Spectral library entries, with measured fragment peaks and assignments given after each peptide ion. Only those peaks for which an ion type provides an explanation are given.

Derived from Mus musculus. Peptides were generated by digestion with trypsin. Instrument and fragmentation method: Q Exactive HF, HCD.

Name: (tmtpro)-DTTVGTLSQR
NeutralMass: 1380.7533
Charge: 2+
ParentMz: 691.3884
productMz: [101.072, 112.088, 158.093, 175.120, 286.152, 303.179, 305.216, 373.185, 390.212, 420.243, 503.296, 521.293, 622.341, 644.340, 661.367, 682.382, 693.414, 721.409, 760.438, 778.431, 861.476, 879.481, 944.521, 962.532, 974.555, 992.565, 1061.584, 1079.590]
RelativeIntensity: [2.2, 5.1, 5.1, 35.9, 9.3, 5.2, 4.4, 9.9, 7.1, 19.0, 5.7, 6.1, 16.8, 4.1, 12.6, 3.9, 4.7, 12.9, 8.8, 12.1, 17.0, 14.7, 7.1, 100.0, 4.2, 5.0, 2.1, 3.5]
label: ["Q immonium", "R-17 immonium", "y_1-17", "y_1", "y_2-17", "y_2", "whole tag", "y_3-17", "y_3", "b_1", "y_4", "b_2", "b_3", "y_6-17", "y_6", "precursor-18(2+)", "a_4", "b_4", "y_7", "b_5", "y_8", "b_6", "y_9-18", "y_9", "b_7-18", "b_7", "b_8-18", "b_8"]
Posterior probability: 0.99

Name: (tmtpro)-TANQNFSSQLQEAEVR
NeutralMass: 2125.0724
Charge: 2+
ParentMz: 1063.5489
productMz: [175.120, 274.190, 305.216, 406.264, 474.269, 477.302, 591.344, 603.314, 719.403, 833.450, 1293.649]
RelativeIntensity: [89.1, 32.7, 100.0, 41.3, 89.3, 18.4, 23.5, 20.3, 33.5, 39.8, 30.3]
label: ["y_1", "y_2", "whole tag", "b_1", "y_4", "b_2", "b_3", "y_5", "b_4", "b_5", "y_11"]
Posterior probability: 0.99

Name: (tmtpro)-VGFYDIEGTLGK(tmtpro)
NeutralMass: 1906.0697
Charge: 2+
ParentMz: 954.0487
productMz: [305.215, 404.284, 451.321, 508.343, 580.381, 608.378, 621.426, 779.497, 886.467, 908.539]
RelativeIntensity: [65.2, 68.9, 22.0, 61.7, 22.4, 17.8, 20.4, 23.3, 100.0, 17.9]
label: ["whole tag", "b_1", "y_1", "y_2", "a_3", "b_3", "y_3", "y_5", "b_5", "y_6"]
Posterior probability: 0.99

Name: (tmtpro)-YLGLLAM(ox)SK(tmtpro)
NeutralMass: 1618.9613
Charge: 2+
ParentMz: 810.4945
productMz: [451.323, 468.281, 621.393, 638.388, 692.432, 723.482, 751.472, 778.499, 864.557, 935.591, 975.624]
RelativeIntensity: [23.4, 87.5, 20.5, 64.3, 27.1, 21.3, 100.0, 46.4, 21.8, 54.1, 23.1]
label: ["y_1", "b_1", "y_3-64", "b_3", "y_4-64", "a_4", "b_4", "precursor-64(2+)", "b_5", "b_6", "y_7-64"]
Posterior probability: 0.99

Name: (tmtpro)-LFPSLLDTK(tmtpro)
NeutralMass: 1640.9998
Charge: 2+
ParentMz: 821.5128
productMz: [185.093, 298.178, 305.216, 390.306, 418.300, 451.322, 537.375, 552.371, 565.370, 667.398, 749.457, 780.483, 862.540, 980.603, 1077.651, 1090.649, 1224.721]
RelativeIntensity: [6.0, 5.6, 32.5, 26.1, 100.0, 21.1, 29.5, 49.3, 82.6, 23.3, 11.0, 27.1, 7.3, 7.0, 56.0, 10.3, 8.2]
label: ["int PS", "int PSL", "whole tag", "a_1", "b_1", "y_1", "a_2", "y_2", "b_2", "y_3", "b_4", "y_4", "b_5", "y_6", "y_7", "b_7", "y_8"]
Posterior probability: 0.99

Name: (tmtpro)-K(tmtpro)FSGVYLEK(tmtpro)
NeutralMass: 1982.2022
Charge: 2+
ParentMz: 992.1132
productMz: [305.215, 451.321, 564.360, 580.365, 645.892, 693.449, 702.436, 709.524, 737.519, 856.514, 856.592, 884.588, 955.582, 971.620, 983.111, 1012.603, 1028.645, 1099.638, 1099.717, 1127.711, 1228.698, 1246.704, 1262.781, 1290.774, 1375.862, 1403.857, 1532.906]
RelativeIntensity: [56.3, 74.7, 22.6, 40.1, 12.7, 34.2, 15.1, 13.7, 100.0, 52.5, 11.2, 39.1, 6.9, 18.9, 6.0, 21.6, 27.9, 21.1, 34.5, 67.2, 5.6, 36.0, 18.8, 39.2, 6.8, 38.7, 45.7]
label: ["whole tag", "y_1", "b_5(2+)", "y_2", "b_6(2+)", "y_3", "b_7(2+)", "a_1", "b_1", "y_4", "a_2", "b_2", "y_5", "b_3", "precursor-18(2+)", "y_6", "b_4", "y_7", "a_5", "b_5", "y_8-18", "y_8", "a_6", "b_6", "a_7", "b_7", "b_8"]
Posterior probability: 0.99